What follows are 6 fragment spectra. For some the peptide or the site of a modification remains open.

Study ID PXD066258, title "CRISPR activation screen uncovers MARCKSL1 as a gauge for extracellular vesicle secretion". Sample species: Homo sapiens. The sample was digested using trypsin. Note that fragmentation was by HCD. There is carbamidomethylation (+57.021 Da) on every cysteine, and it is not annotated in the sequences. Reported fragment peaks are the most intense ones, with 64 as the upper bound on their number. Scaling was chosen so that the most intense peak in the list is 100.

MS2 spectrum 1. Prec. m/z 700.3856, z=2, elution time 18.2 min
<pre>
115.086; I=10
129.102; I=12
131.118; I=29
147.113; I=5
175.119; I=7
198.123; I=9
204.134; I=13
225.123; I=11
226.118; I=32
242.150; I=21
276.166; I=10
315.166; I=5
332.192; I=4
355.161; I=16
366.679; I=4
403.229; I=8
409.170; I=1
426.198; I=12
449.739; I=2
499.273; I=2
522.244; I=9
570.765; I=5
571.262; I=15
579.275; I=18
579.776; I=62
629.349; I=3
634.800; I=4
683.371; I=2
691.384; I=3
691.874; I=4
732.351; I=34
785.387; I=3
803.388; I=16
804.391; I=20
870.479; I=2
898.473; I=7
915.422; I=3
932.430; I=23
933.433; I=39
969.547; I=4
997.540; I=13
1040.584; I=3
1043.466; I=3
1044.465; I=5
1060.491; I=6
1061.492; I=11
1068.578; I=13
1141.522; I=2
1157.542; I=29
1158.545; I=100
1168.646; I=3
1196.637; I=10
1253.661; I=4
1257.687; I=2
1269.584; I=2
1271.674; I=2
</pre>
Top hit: AASAAQRELVAQGK (prob. 98%)
Theoretical neutral mass: 1398.7579 Da; Neutral mass: 1398.757 Da; Stretches of unproven order: S3-E8
Fragment matches: y1 = 147.113 | y2 = 204.134 | y3 = 332.192 | y4 = 403.229 | y12 = 1257.687 | y12 2+ = 629.349 | b8 = 785.387 | b9 = 898.473 | b9 2+ = 449.739 | b10 = 997.540 | b10 2+ = 499.273 | b11 = 1068.578 | b12 = 1196.637 | b13 = 1253.661 | y1-H2O = 129.102 | y3-NH3 = 315.166 | a2 = 115.086 | a9 = 870.479 | a10 = 969.547 | a11 = 1040.584 | a12 = 1168.646 | precursor-H2O 2+ = 691.384 | precursor-NH3 2+ = 691.874

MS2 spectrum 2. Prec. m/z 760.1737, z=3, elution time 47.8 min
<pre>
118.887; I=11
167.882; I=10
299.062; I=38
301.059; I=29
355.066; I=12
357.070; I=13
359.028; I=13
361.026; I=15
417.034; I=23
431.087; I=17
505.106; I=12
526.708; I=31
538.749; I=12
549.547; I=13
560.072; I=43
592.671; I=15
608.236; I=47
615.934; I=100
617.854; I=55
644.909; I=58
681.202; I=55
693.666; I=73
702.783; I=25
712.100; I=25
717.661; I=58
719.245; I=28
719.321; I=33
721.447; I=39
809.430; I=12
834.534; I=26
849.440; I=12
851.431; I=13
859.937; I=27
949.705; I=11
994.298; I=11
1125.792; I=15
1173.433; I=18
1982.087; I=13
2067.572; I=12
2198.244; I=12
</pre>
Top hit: unassigned
Neutral mass: 2277.499 Da

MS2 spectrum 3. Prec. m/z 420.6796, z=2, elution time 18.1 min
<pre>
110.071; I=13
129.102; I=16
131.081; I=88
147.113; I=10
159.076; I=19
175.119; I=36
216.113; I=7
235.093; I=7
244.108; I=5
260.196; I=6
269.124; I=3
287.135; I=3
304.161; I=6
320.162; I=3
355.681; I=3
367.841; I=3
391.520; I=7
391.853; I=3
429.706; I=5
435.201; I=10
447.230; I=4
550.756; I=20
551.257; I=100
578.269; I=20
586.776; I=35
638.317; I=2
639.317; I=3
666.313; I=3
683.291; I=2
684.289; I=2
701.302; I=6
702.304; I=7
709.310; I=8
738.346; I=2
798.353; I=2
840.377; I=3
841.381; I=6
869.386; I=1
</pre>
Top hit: MMMQSGR (prob. 75%); other (prob. 25%)
Neutral mass: 839.345 Da
Fragment matches: y1 = 175.119 | y4 = 447.230 | y5 = 578.269 | y6 = 709.310 | a2 = 235.093

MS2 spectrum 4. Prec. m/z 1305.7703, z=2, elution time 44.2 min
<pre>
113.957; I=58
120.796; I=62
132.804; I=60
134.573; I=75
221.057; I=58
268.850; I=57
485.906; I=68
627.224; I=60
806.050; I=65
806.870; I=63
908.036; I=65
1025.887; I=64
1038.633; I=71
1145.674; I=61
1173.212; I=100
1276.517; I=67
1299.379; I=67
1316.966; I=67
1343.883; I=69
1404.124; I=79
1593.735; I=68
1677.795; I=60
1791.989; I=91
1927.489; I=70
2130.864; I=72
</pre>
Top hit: unidentified
Neutral mass: 2609.526 Da

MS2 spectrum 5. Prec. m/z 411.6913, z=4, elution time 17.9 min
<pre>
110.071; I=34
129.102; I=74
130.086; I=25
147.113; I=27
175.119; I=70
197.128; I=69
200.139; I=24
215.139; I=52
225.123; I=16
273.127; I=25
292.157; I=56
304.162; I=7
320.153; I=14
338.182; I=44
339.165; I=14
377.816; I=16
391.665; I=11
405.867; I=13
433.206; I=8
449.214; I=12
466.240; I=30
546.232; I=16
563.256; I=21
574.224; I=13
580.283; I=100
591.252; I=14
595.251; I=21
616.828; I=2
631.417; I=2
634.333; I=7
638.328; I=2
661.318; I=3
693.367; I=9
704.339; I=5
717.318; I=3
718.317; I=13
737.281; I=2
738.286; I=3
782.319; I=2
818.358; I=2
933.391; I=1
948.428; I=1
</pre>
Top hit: unassigned
Neutral mass: 1642.736 Da

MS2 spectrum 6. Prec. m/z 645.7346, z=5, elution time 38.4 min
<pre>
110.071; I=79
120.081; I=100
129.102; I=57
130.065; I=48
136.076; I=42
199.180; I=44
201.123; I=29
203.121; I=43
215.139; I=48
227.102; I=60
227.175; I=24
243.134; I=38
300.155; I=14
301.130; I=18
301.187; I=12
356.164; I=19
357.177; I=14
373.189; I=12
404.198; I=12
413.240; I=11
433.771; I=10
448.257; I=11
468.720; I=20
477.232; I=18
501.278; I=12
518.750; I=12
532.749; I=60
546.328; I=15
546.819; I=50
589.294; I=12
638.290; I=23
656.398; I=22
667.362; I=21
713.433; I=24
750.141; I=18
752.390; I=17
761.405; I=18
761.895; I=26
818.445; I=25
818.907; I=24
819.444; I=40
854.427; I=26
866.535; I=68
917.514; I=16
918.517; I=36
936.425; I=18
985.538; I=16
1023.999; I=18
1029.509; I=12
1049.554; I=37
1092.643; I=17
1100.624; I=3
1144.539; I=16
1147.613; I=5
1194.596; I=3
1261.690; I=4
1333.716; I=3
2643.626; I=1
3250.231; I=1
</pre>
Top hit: none found
Neutral mass: 3223.637 Da